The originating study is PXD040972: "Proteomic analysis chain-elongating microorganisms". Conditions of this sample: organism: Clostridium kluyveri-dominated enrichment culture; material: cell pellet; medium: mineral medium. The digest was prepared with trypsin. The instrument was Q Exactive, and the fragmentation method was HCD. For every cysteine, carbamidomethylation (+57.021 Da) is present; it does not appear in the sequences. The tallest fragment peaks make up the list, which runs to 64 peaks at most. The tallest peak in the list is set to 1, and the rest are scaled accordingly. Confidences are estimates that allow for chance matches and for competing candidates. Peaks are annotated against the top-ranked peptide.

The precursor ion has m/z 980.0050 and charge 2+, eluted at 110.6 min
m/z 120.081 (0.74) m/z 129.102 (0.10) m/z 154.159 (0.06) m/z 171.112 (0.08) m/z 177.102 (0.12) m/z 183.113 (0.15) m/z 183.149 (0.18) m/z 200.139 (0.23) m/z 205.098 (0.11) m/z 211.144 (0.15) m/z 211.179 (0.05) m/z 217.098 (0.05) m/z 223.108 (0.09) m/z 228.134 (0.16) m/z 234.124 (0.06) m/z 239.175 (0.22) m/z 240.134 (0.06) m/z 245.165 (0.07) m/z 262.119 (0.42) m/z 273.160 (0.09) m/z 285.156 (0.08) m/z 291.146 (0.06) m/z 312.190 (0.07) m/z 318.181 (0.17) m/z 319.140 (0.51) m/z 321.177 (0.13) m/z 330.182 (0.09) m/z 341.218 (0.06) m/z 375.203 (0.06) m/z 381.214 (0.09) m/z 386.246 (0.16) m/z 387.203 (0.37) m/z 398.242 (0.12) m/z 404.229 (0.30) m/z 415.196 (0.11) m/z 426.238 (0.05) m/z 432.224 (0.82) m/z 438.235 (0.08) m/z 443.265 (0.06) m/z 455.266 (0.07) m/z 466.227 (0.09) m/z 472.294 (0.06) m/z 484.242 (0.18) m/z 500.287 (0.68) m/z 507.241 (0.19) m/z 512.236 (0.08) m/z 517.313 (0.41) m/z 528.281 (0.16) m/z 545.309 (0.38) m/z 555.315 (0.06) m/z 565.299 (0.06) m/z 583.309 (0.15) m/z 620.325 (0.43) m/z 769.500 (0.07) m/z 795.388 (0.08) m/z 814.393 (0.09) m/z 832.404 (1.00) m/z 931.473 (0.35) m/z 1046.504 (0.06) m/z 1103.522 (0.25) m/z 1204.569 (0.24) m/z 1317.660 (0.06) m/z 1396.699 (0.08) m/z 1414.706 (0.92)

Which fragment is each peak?
321.177,y3 +SSK
507.241,y5 +GE
931.473,y9
1046.504,y10 +D
1103.522,y11 +G
1204.569,y12 +T
1317.660,y13 +L
1414.706,y14 +P
171.112,b2 +LG
318.181,b3 +F
432.224,b4 +N
545.309,b5 +I
129.102,y1-H2O
1396.699,y14-H2O
415.196,b4-NH3
528.281,b5-NH3
404.229,a4
517.313,a5
312.190,internal-PLT
319.140,internal-GFN
375.203,internal-FNI
484.242,internal-PLTGD
120.081,imm(F)

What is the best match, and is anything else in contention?
LGFNIPLTGDIPDVGESSK [99%]

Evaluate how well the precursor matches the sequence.
Calculated m/z 980.0071 implies an error of -2.2 ppm.

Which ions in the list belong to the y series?
y3, y5, y9, y10, y11, y12, y13 and y14.

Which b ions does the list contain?
b2, b3, b4 and b5.

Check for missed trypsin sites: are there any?
It has none.